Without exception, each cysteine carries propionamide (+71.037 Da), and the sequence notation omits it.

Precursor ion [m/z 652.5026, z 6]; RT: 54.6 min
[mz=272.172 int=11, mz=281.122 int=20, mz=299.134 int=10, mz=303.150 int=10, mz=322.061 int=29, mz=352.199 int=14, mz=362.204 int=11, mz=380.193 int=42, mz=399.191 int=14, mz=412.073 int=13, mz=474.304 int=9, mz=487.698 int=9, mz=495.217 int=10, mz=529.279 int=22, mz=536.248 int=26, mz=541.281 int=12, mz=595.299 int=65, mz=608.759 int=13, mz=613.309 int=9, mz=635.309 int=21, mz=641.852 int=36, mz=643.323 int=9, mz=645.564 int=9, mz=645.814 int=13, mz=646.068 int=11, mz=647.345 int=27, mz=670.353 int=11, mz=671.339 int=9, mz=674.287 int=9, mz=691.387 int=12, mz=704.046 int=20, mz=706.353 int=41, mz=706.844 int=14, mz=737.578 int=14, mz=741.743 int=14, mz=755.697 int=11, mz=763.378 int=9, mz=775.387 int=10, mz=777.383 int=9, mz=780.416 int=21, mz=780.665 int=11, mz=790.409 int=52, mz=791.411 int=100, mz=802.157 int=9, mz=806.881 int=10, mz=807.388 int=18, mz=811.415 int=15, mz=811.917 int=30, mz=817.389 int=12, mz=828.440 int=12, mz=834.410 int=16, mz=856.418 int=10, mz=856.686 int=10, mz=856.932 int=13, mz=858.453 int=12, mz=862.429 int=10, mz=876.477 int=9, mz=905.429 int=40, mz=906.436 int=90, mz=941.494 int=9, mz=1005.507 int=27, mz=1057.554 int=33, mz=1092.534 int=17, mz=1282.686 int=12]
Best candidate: INPYMSSPCHIEMILTEKEQIVPKPEEEVAQKK
Conf.: 0.90
Modifications: only the fixed ones
Molecular formula: C172H281N43O54S3
Calculated monoisotopic mass: 3908.9726 Da
Error: -0.2 ppm
Stretches of unproven order: I1-I14, T16-K18, E19-I21, P23-K24, P25-V29, A30-K33
Peaks accounted for:
  474.30 y(4)
  529.28 y(9)^2
  641.85 y(11)^2
  691.39 y(12)^2
  704.05 y(18)^3
  741.74 y(19)^3
  876.48 y(15)^2
  1057.55 y(9)
  1282.69 y(11)

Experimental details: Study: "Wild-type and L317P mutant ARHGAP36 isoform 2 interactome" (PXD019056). The sample analysed here came from Mus musculus. Sample details: strain: NIH-3T3; material: fibroblast cells; treatment: retroviral transduction of ARHGAP36-LAP; time: 24 hours after transduction; medium: DMEM with 10% calf serum; extract: LAP tandem affinity purification (anti-GFP and S-protein beads), on-bead digest. The protease used was trypsin.